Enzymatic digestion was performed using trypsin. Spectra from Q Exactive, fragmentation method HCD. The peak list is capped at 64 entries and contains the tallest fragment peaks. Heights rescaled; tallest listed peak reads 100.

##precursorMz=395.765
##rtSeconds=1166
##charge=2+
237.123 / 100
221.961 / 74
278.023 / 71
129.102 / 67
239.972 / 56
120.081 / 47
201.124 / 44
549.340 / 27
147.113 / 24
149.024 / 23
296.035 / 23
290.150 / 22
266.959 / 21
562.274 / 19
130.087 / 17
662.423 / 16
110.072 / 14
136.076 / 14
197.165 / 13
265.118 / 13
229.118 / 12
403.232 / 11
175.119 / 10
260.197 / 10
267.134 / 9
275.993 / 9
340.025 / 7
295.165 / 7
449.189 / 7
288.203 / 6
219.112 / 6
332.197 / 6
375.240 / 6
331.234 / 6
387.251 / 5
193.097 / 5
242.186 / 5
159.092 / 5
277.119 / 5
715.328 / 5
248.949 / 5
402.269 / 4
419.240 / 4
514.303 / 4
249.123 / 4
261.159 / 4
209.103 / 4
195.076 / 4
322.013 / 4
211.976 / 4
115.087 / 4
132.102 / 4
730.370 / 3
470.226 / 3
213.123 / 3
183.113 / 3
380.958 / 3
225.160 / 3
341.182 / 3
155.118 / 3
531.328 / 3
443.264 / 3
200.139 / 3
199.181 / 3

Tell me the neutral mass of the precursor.
789.515 Da = 2 × (m/z − 1.00728).

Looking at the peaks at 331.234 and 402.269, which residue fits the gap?
Gap 71.035: alanine (A), residue mass 71.037.

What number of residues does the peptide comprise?
The peptide is 7 residues long.

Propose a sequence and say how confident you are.
  KIFAALK | almost certain

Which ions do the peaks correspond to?
147.113: y1, 260.197: y2, 331.234: y3, 402.269: y4, 549.340: y5, 662.423: y6, 242.186: b2, 531.328: b5, 129.102: y1-H2O, 130.087: y1-NH3, 225.160: b2-NH3, 443.264: b4-NH3, 514.303: b5-NH3, 387.251: precursor-NH3 2+, 120.081: imm(F)

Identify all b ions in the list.
b2 and b5.

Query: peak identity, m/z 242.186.
The ion b2 gives the peak at m/z 242.186; it corresponds to the first 2 residues (KI), charge 1+.